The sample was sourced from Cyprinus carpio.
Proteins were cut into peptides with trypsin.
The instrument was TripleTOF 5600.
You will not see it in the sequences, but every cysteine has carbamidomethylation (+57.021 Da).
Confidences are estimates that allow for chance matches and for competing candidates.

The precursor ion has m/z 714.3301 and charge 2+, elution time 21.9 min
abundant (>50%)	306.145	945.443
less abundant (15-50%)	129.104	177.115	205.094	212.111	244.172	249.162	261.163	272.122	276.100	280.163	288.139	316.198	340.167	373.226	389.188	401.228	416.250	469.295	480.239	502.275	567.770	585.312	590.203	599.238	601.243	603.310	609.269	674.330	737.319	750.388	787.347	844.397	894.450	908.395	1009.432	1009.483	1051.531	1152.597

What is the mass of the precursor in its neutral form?
1426.646 Da, calculated as (m/z − 1.00728) × 2.

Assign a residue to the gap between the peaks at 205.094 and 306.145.
Difference 101.051, in line with threonine (T) (residue mass 101.048).

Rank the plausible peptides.
GFTITGNQEM(ox)SAR (high)

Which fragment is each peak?
b2 (205.094); b3-18 (288.139); b3 (306.145); b5-18 (502.275); y5 (609.269); y6 (737.319); y8 (908.395); y9 (1009.432)

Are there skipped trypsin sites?
Missed cleavages: none.

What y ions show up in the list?
y5, y6, y8 and y9.

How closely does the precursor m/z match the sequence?
m/z (calc) = 714.3328; error = -3.8 ppm.